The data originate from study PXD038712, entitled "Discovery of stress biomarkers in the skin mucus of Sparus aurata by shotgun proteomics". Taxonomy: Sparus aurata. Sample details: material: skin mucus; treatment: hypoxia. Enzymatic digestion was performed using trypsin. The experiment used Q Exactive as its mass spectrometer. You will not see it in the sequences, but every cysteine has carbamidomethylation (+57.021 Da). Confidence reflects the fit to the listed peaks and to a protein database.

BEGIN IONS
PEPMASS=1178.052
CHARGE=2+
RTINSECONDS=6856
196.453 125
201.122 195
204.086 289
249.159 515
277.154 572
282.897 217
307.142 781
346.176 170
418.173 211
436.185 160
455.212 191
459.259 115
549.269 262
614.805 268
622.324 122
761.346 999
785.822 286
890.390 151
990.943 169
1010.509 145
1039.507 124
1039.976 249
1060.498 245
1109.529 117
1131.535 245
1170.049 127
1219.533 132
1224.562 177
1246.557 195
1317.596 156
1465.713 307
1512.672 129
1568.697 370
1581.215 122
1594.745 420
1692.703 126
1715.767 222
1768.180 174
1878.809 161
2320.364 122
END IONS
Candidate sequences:
#1 LYVTYFGGHADAGLEPDLECK, 0.99
PTMs: only the fixed ones | Cleavages seen: 13 of 20 | Protein match: Alanine--tRNA ligase (AARS, A0A671VHR4) | Position in protein: 141-161 | Precursor neutral mass: 2354.089 Da | Residues whose order the peaks leave open: L1-Y2, V3-T4, G7-H9, G13-L14, P16-D17, C20-K21
Fragment matches:
307.142  y2
436.185  y3
549.269  y4
761.346  y6
890.390  y7
1060.498  y9
1131.535  y10
1246.557  y11
1317.596  y12
1568.697  y15
1715.767  y16
1878.809  y17
1039.976  y19²⁺
277.154  b2
1109.529  b10
1224.562  b11
1465.713  b14
1594.745  b15
418.173  y3-H2O
459.259  b4-H2O
622.324  b5-H2O
249.159  a2
201.122  int VT
455.212  int LEPD